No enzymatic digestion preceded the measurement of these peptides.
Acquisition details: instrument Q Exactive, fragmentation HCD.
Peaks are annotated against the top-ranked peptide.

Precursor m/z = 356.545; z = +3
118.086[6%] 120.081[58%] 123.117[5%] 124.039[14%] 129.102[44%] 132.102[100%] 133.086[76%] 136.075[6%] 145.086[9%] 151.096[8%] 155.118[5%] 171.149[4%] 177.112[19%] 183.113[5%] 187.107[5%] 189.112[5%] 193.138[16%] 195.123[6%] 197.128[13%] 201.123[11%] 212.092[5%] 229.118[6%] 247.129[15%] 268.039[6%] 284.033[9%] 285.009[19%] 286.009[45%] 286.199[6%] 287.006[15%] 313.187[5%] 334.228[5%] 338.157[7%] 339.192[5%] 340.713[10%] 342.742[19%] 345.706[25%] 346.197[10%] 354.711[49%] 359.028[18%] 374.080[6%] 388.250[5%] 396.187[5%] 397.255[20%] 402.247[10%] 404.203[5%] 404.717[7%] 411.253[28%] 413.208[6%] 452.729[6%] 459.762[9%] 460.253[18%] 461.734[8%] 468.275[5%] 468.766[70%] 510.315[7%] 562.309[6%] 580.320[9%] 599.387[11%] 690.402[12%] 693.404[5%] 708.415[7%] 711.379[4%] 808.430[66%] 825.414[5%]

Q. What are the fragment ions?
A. y1 at 132.102; y2-18 at 229.118; y2 at 247.129; b6-18^2 at 345.706; b6-17^2 at 346.197; b6^2 at 354.711; b7-18^2 at 402.247; b7^2 at 411.253; b8-18^2 at 459.762; b8-17^2 at 460.253; b8^2 at 468.766; b4 at 510.315; PRQPT internal at 580.320; b6-18 at 690.402; PRQPTI internal at 693.404; b6 at 708.415

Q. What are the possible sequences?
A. KPRQPTIDL
Confidence: confident, 99%

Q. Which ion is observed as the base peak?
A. Assignment for m/z 132.102: y1, i.e. the last residue (L), charge 1+.